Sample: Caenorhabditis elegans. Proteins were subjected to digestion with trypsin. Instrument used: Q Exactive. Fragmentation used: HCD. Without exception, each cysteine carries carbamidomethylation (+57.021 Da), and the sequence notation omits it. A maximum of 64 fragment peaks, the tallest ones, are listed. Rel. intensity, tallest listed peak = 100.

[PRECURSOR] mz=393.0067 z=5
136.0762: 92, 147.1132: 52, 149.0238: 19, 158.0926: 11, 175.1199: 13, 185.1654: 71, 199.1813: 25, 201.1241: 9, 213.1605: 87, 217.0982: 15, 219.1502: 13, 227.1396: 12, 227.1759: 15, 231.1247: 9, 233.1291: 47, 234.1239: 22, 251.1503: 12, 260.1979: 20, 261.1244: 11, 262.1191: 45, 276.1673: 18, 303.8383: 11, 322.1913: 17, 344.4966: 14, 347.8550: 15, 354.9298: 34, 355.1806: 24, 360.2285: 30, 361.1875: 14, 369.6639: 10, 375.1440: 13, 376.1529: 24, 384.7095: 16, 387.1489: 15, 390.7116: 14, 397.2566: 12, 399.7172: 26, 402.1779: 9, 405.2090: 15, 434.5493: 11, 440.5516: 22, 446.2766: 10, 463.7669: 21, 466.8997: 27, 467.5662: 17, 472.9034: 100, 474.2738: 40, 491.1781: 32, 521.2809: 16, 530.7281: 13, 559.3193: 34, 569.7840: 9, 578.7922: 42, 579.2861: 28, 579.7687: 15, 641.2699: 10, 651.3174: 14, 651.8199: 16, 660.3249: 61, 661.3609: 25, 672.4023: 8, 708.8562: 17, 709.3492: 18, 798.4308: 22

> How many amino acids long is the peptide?
Length: 16 residues.

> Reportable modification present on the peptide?
Modifications to report: none.

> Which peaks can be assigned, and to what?
147.1132  y1+ +K
260.1979  y2+ +I
397.2566  y3+ +H
798.4308  y6+ +HTY
399.7172  y6++
463.7669  y7++ +K
521.2809  y8++ +D
347.8550  y8+++
578.7922  y9++ +D
660.3249  y10++ +Y
440.5516  y10+++
708.8562  y11++ +P
472.9034  y11+++
213.1605  b2+ +IV
360.2285  b3+ +F
474.2738  b4+ +N
390.7116  y6-H2O++
569.7840  y9-H2O++
651.3174  y10-H2O++
185.1654  a2+
446.2766  a4+
233.1291  internal PY-CO
234.1239  internal FN-CO
251.1503  internal HI
261.1244  internal PY
262.1191  internal FN
361.1875  internal VFN
376.1529  internal PYD
402.1779  internal HTY
491.1781  internal PYDD
136.0762  imm Y
651.8199  y10-H2O++ isotope

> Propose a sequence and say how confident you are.
IVFNAPYDDKHTYHIK
Certainty: near certain, 99%

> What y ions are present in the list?
y1, y2, y3, y6, y7, y8, y9, y10 and y11.

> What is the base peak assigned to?
You are looking at y11+++ at m/z 472.9034, which corresponds to the last 11 residues (PYDDKHTYHIK), charge 3+.

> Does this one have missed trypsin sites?
Missed cleavages: 1; C-terminal to K10.